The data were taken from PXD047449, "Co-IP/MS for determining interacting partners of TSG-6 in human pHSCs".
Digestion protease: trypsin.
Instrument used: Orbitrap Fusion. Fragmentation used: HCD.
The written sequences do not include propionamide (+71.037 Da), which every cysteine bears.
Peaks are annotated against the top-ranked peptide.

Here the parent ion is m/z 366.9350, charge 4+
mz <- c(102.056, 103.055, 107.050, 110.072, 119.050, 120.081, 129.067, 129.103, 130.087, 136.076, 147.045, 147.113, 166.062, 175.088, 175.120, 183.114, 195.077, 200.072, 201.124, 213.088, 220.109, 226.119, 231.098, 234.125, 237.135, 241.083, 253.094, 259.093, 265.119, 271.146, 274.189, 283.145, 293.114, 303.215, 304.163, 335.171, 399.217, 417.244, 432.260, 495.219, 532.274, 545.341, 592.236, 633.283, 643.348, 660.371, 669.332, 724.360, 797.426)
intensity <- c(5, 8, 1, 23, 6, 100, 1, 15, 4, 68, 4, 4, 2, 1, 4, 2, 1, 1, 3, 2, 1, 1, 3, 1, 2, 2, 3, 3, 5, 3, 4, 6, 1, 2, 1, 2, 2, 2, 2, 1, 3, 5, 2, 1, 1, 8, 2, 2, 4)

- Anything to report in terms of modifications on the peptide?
  No, none.

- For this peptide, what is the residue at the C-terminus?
  Lysine, K.

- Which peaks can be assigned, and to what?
  147.113: y1 +K
303.215: y2 +R
432.260: y3 +E
545.341: y4 +L
660.371: y5 +D
797.426: y6 +H
399.217: y6(2+)
129.103: y1-H2O
130.087: y1-NH3
643.348: y5-NH3
283.145: a2
231.098: int. EE-CO
237.135: int. VH
241.083: int. EE-H2O
253.094: int. HD
259.093: int. EE
265.119: int. YE-CO
293.114: int. YE
495.219: int. EEVH
102.056: imm E
110.072: imm H
120.081: imm F
136.076: imm Y

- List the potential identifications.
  {"FYEEVHDLERK": 0.99}

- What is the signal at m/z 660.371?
  mz=660.371; ion=y5; description=the last 5 residues (DLERK), charge 1+

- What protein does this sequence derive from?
  Nucleosome assembly protein 1-like 4 (NAP1L4, Q99733), residues 84 to 94; number of other genes with the same peptide: 1.

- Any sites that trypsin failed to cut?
  Total missed: 1 (after R10).

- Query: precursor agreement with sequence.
  The m/z calculates to 366.9334, so the error is +4.4 ppm.